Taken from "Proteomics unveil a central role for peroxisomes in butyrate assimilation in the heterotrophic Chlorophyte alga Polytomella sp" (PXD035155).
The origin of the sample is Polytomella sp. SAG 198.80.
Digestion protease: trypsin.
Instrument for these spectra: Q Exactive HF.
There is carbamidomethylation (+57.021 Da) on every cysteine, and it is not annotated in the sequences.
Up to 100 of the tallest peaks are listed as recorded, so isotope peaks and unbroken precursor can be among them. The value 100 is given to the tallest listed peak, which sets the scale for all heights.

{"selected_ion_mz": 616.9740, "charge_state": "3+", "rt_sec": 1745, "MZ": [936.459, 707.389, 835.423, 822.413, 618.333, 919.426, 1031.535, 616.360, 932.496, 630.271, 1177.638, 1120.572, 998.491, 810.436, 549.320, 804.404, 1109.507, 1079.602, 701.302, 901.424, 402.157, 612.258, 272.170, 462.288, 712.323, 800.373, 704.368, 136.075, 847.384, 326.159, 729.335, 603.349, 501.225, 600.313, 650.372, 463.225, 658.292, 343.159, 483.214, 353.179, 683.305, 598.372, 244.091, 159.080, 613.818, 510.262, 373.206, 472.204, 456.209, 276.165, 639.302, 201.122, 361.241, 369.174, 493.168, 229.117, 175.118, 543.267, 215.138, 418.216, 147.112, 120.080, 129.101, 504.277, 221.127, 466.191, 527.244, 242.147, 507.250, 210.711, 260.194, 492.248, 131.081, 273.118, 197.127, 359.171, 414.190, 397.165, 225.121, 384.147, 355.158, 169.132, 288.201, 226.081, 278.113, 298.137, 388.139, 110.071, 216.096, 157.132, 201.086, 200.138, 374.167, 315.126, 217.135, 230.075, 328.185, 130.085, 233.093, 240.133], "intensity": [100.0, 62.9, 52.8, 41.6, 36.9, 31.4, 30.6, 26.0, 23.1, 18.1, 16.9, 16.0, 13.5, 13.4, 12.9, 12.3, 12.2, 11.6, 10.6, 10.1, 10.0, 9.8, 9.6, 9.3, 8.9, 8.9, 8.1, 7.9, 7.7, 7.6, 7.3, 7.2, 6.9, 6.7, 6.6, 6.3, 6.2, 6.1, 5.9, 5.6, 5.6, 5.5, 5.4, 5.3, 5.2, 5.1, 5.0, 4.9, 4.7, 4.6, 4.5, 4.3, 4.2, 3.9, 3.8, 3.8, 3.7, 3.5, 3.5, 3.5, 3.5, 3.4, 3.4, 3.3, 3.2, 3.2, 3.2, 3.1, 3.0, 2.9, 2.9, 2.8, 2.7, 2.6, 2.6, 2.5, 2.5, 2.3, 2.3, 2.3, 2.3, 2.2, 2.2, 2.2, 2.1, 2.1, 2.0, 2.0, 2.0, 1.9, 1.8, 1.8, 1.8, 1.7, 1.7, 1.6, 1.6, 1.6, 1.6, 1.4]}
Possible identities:
#1 SANEVEVALNDGTSTTLK - very strong
Chemical formula: C76H129N21O32
Monoisotopic mass: 1847.9113 Da
Share of listed intensity explained: 51%
Cleavages seen: 15 of 17
Residues whose order the peaks leave open: S1-N3
Assignments:
936.46,y9
707.39,y7
822.41,y8
919.43,y9-17
1031.54,y10-18
630.27,b6
1120.57,y11
549.32,y5
804.40,y8-18
402.16,b4
612.26,b6-18
462.29,y4
800.37,b8
729.34,b7
501.23,b5
650.37,y6
343.16,internal-NEV
483.21,b5-18
244.09,internal-NE
472.20,internal-NEVE
201.12,internal-EV-28
361.24,y3
229.12,internal-EV
215.14,internal-TL
147.11,y1
129.10,y1-18
260.19,y2
131.08,a2
273.12,b3
197.13,internal-TL-18
384.15,b4-18
226.08,internal-NE-18
216.10,internal-NE-28
374.17,a4
315.13,internal-ANE
230.08,internal-ND
328.19,internal-VEV
130.09,y1-17